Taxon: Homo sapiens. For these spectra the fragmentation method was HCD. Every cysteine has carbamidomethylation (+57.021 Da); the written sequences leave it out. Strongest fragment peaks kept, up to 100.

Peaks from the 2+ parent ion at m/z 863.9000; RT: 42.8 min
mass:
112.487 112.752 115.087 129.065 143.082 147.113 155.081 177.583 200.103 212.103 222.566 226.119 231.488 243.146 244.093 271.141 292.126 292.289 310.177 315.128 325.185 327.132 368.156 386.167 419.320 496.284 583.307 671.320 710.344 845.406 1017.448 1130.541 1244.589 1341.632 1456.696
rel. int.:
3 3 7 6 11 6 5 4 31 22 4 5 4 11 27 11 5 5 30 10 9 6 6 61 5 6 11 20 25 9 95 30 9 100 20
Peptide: AAGADPNLGDDFSSVYK
Reliability: 99%
Chemical formula: C75H111N19O28; Calculated mass: 1725.7846 Da; Explained intensity: 89%; Cleavages seen: 11 of 16; Protein match: Mitochondrial disaggregase (CLPB, Q9H078); Protein's organism: Homo sapiens
Interpreted peaks: y1 = 147.113 | y2 = 310.177 | y5 = 583.307 | y7 = 845.406 | y9 = 1017.448 | y10 = 1130.541 | y11 = 1244.589 | y12 = 1341.632 | y12 2+ = 671.320 | b2 = 143.082 | b3 = 200.103 | b4 = 271.141 | b5 = 386.167 | b8 = 710.344 | b5-H2O = 368.156 | a2 = 115.087 | a4 = 243.146 | AG internal = 129.065 | PN internal = 212.103 | GAD internal = 244.093 | AGAD internal = 315.128 | PNL internal = 325.185 | DPN internal = 327.132